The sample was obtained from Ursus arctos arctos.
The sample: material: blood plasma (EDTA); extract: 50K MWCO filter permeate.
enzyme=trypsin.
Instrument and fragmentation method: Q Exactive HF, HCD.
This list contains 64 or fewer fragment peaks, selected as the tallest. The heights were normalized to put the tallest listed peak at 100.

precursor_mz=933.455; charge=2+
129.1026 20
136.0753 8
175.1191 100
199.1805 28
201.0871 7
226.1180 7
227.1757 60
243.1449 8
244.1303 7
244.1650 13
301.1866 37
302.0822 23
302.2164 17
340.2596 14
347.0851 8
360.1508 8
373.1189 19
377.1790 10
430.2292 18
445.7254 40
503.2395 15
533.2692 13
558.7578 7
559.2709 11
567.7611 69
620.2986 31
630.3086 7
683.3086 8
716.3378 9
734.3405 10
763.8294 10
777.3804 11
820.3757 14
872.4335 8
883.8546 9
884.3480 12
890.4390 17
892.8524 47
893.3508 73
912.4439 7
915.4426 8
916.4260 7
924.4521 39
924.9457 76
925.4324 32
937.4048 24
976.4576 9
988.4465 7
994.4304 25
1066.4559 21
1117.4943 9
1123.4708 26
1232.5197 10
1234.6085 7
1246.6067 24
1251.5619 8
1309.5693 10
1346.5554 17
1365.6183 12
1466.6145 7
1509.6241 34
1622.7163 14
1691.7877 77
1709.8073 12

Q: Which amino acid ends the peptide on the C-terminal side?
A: Arginine (R)

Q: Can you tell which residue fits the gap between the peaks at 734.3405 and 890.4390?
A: The spacing of 156.0985 matches arginine (R), whose residue mass is 156.1011.

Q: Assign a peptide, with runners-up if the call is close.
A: LLIYNDEN[Deamidated]RNSGVSDR
Confidence: very high, 99%
Competing matches: none in contention

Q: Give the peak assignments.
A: {"y(1)": 175.1191, "b(15)": 1691.7877, "precursor-NH3²⁺": 924.9457, "y(10)²⁺": 567.7611, "b(2)": 227.1757, "y(8)²⁺": 445.7254, "precursor-H2O²⁺": 924.4521, "y(13)-NH3": 1509.6241, "y(6)": 620.2986, "a(2)": 199.1805, "b(10)": 1246.6067, "y(8)": 890.4390, "y(12)-NH3": 1346.5554, "y(9)²⁺": 503.2395, "y(14)²⁺": 820.3757, "y(14)-NH3": 1622.7163, "b(3)": 340.2596, "y(5)": 533.2692, "y(11)-NH3": 1232.5197, "y(3)": 377.1790, "y(13)²⁺": 763.8294, "y(7)": 734.3405, "b(8)": 976.4576, "y(7)-H2O": 716.3378, "y(10)-NH3": 1117.4943, "y(8)-H2O": 872.4335, "y(3)-NH3": 360.1508, "imm(Y)": 136.0753, "internal-SGV-H2O": 226.1180, "y(10)-H2O²⁺": 558.7578, "internal-SGV": 244.1303, "y(9)-NH3": 988.4465}